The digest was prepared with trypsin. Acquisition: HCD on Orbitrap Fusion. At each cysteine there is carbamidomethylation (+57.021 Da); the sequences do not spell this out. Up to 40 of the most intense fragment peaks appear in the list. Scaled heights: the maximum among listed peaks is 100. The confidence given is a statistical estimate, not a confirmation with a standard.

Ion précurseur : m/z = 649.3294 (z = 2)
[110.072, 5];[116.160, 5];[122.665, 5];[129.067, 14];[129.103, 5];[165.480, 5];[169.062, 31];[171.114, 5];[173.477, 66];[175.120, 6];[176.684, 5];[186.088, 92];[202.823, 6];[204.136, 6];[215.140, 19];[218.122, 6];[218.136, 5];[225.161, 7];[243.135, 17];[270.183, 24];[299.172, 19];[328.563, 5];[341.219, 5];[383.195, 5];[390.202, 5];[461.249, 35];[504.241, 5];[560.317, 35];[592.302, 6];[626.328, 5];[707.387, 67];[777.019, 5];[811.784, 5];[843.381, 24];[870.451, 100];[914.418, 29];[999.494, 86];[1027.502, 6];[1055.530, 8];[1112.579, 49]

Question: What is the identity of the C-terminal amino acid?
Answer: Arginine, written R.

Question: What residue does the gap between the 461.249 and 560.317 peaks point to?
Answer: Difference 99.068, in line with valine (V) (residue mass 99.068).

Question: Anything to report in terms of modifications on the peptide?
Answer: No, nothing to report.

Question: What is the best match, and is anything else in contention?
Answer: GQLEYFVSQAR, probability 0.99

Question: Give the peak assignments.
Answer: y1 175.12 | y4 461.25 | y5 560.32 | y6 707.39 | y7 870.45 | y8 999.49 | y9 1112.58 | b2 186.09 | b3 299.17 | b2-NH3 169.06 | int. LE-CO 215.14 | int. LE 243.14
Looks chimeric with: IGVIAGCHVADGK, 2+, precursor 648.84. Ions: b2 171.11 | y2 204.14 | b3 270.18 | y4 390.20 | y6 626.33 | y8 843.38 | y9 914.42 | y10 1027.50